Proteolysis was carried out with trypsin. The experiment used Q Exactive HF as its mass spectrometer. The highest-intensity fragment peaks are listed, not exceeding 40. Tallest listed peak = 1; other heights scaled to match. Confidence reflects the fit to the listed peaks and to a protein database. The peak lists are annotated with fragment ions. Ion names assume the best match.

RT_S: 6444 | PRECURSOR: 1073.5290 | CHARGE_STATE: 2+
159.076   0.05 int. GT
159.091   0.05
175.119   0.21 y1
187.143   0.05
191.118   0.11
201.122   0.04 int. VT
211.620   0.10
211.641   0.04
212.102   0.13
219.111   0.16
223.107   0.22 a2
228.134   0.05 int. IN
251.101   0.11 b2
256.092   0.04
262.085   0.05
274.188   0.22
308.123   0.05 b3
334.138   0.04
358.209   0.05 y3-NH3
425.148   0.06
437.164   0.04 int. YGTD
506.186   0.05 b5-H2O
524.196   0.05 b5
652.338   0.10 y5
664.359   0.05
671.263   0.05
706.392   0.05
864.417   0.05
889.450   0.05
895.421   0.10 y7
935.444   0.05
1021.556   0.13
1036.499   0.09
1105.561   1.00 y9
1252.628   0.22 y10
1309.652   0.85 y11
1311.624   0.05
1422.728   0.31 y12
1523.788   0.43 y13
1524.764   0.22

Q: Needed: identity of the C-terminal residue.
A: It is arginine (R).

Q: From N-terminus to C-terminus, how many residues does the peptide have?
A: It has 19 residues.

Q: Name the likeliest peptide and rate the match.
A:
- SYGTDVTLGFPINEYNSLR: 0.99

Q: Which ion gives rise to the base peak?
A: The identity of the m/z 1105.561 peak is y9: the last 9 residues (PINEYNSLR), charge 1+.

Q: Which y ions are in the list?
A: y1, y5, y7, y9, y10, y11, y12 and y13.

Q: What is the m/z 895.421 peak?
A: The peak at m/z 895.421 comes from y7, that is, the last 7 residues (NEYNSLR), charge 1+.